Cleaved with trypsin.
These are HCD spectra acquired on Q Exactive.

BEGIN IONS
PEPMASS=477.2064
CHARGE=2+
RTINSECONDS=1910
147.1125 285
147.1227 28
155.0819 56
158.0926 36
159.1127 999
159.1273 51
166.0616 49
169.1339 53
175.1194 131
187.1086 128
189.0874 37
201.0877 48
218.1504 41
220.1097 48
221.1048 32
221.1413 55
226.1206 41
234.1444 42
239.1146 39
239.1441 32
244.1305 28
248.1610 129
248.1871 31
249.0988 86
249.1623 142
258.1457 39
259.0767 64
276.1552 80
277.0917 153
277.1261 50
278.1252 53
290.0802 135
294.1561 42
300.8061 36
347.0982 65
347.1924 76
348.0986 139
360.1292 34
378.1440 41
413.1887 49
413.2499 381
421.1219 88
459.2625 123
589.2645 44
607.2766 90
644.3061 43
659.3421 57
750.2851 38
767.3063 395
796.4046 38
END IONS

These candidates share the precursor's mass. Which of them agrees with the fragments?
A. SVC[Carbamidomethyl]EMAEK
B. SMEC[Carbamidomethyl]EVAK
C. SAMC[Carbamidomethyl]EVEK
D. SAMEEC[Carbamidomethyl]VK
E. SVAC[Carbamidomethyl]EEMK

Option A, SVC[Carbamidomethyl]EMAEK. Counting the matched b and y ions gives 6 for A, 2 for B, 2 for C, 1 for D and 4 for E.

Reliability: very strong
Fragment matches: 147.11 y1, 159.11 a2, 187.11 b2, 201.09 internal AE, 258.15 y2-H2O, 276.16 y2, 290.08 internal C[Carbamidomethyl]E, 347.19 y3, 421.12 internal C[Carbamidomethyl]EM, 589.26 y5-H2O, 607.28 y5, 750.29 y6-NH3, 767.31 y6